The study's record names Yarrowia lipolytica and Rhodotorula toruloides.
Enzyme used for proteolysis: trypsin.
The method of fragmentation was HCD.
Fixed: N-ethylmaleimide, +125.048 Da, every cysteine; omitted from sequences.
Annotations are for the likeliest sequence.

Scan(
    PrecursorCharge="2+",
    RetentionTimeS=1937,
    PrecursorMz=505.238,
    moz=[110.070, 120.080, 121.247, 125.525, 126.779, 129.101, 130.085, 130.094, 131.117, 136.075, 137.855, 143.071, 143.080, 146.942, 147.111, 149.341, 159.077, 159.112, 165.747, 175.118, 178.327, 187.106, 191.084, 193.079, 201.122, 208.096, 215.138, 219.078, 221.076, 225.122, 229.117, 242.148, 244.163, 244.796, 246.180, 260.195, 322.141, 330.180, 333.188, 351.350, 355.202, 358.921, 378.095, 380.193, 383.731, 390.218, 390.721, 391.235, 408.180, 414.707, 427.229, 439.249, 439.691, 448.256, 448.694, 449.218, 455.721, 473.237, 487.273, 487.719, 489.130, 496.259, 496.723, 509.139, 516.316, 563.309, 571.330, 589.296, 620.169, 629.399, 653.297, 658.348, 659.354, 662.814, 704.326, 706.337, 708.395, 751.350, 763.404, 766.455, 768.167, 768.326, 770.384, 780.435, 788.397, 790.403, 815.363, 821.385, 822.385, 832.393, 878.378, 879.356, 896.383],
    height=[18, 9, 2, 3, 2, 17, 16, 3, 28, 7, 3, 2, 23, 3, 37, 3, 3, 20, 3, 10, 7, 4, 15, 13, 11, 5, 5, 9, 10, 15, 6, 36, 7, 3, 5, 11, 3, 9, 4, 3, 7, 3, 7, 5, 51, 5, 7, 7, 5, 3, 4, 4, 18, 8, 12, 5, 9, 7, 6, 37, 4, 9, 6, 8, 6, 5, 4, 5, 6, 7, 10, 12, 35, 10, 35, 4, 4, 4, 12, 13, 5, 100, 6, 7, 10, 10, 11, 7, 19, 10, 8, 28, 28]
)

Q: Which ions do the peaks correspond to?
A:
mz,ion
147.11,y1
260.20,y2
391.24,y3
653.30,y5
768.33,y6
896.38,y7
448.69,y7++
242.15,b2
129.10,y1-H2O
130.09,y1-NH3
589.30,y5-CH4SO
704.33,y6-CH4SO
878.38,y7-H2O
879.36,y7-NH3
439.69,y7-H2O++
225.12,b2-NH3
473.24,prec-CH4SO++
496.72,prec-NH3++
378.10,internal-DM[Oxidation]D

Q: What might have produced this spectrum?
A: LQDM[Oxidation]DMIK
Estimated confidence: highly likely, 95%

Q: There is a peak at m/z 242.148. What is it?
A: What appears at m/z 242.148 is b2, namely the first 2 residues (LQ), charge 1+.